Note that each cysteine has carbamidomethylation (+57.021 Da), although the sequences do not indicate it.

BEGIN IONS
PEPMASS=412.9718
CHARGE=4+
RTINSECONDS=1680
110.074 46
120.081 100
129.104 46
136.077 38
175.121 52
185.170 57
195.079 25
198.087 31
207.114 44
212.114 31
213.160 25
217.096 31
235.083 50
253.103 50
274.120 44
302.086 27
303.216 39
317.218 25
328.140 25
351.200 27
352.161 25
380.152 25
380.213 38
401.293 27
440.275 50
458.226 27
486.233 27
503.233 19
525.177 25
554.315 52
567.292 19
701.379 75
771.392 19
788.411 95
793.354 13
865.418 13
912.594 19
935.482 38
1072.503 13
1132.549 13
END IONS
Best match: LVSQAGTGFSFNHKR, 99%
Mods: none; Molecular formula: C73H113N23O21; Calculated mass: 1647.8481 Da; Intensity explained: 44%; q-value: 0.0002; Measured neutral mass: 1647.858 Da; Stretches of unproven order: L1-V2, S3-G8
Peak annotations:
120.081 → imm. F
788.411 → y6
701.379 → y5
554.315 → y4
175.121 → y1
440.275 → y3
110.074 → imm. H
303.216 → y2
935.482 → y7
351.200 → y5++
213.160 → b2
771.392 → y6-NH3
1132.549 → y10-H2O

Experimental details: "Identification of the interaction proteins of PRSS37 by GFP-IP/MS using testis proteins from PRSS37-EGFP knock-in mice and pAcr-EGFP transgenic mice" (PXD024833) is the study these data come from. The sample under study is from Mus musculus. The proteins were cleaved with trypsin. Which instrument? TripleTOF 5600.